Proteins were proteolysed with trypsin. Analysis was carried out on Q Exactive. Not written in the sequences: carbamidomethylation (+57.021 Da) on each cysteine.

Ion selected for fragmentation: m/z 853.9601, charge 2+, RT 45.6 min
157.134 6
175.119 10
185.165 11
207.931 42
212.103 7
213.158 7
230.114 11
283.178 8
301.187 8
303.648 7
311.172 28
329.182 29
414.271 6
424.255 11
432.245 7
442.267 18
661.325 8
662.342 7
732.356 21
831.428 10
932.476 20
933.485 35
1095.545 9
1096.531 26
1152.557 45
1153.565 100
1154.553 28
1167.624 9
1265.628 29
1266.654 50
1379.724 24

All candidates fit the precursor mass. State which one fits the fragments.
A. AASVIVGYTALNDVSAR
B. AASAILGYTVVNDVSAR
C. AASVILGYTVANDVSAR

Candidate C: AASVILGYTVANDVSAR.

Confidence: 0.99
Fragment annotation: 175.12 (y1), 185.17 (int(VI-CO)), 212.10 (b3-H2O), 213.16 (int(VI)), 230.11 (b3), 301.19 (a4), 311.17 (b4-H2O), 329.18 (b4), 414.27 (a5), 424.26 (b5-H2O), 442.27 (b5), 661.33 (y6), 732.36 (y7), 831.43 (y8), 932.48 (y9), 1095.55 (y10), 1152.56 (y11), 1265.63 (y12)